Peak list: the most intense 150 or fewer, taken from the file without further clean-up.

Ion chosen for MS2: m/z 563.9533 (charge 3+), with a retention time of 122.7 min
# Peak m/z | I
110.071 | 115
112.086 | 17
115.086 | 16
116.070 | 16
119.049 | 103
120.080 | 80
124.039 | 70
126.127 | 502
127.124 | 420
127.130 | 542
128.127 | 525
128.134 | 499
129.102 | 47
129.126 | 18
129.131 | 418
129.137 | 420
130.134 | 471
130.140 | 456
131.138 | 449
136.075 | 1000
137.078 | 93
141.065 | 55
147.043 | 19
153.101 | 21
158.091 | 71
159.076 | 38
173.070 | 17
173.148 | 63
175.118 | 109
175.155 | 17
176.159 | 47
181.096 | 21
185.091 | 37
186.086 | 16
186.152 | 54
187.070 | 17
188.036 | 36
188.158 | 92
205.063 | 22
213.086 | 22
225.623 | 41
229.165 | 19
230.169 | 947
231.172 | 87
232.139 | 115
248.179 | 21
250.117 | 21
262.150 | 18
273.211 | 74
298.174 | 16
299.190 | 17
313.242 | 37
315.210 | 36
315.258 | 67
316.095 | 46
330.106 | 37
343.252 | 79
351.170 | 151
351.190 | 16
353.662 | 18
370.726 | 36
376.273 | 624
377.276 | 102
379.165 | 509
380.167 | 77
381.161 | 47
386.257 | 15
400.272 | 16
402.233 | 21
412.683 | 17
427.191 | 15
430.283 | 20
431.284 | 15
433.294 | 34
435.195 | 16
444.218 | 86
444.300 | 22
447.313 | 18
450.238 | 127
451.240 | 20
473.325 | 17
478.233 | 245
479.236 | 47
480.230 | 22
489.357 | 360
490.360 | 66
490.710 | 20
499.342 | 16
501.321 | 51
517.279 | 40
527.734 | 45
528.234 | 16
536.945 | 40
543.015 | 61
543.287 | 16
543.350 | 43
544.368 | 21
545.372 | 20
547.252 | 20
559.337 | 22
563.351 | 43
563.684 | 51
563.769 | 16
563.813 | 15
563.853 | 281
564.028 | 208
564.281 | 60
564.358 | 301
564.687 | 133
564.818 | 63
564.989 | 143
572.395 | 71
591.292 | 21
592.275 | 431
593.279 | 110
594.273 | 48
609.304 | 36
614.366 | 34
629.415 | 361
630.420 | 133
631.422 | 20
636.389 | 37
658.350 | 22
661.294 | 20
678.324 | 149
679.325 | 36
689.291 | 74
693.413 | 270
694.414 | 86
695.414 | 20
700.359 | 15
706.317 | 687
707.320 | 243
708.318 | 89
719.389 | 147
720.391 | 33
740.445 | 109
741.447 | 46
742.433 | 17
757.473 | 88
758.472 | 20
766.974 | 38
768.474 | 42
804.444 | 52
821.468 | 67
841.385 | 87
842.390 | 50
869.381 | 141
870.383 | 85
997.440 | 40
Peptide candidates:
#1 (+229.16)-C(+45.99)VNNYQGM(+15.99)LK(+229.16) [0.99]
Mods: a TMT 6/10/11-plex tag on the N-terminus, methylthio (MMTS) blocking on C1, oxidation on M8 and a TMT 6/10/11-plex tag on K10
Elemental formula: C66[13C]8H122N16[15N]2O20S3
Theoretical neutral mass: 1688.8454 Da
Error: -4.3 ppm
Explained intensity: 73%
Neutral mass: 1688.838 Da
Interpreted peaks: imm. Y 136.075 | whole tag 230.169 | b4+ 706.317 | y1+ 376.273 | tag reporter 127.130 | tag reporter 128.127 | b1+ 379.165 | tag reporter 126.127 | tag reporter 128.134 | tag reporter 130.134 | tag reporter 130.140 | tag reporter 131.138 | b3+ 592.275 | tag reporter 127.124 | tag reporter 129.137 | tag reporter 129.131 | y4-CH4SO+ 629.415 | y2+ 489.357 | y4+ 693.413 | b2+ 478.233 | b4+ iso1 707.320 | a1+ 351.170 | a4+ 678.324 | b5+ 869.381 | y4-CH4SO+ iso1 630.420 | a2+ 450.238 | b3+ iso1 593.279 | y1+ iso1 377.276 | imm. Y iso1 137.078 | b4+ iso2 708.318 | y5-CH4SO+ 757.473 | a5+ 841.385 | whole tag iso1 231.172 | y4+ iso1 694.414 | b5+ iso1 870.383 | b1+ iso1 380.167 | b4-NH3+ 689.291 | y3-CH4SO+ 572.395 | int(QG-CO) 158.091 | y5+ 821.468 | y2+ iso1 490.360 | y5-NH3+ 804.444 | a5+ iso1 842.390 | b2+ iso1 479.236 | b6+ 997.440 | y3+ 636.389 | a4+ iso1 679.325 | int(GM(+15.99)) 205.063 | y4-CH4SO+ iso2 631.422 | y4+ iso2 695.414 | a2+ iso1 451.240 | y5-CH4SO+ iso1 758.472 | tag reporter 129.126 | int(QG) 186.086

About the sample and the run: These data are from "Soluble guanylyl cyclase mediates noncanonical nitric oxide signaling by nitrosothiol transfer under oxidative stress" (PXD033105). Species in the dataset: Mus musculus and Rattus norvegicus. Enzymatic digestion was performed using trypsin. The instrument in this experiment was Q Exactive HF.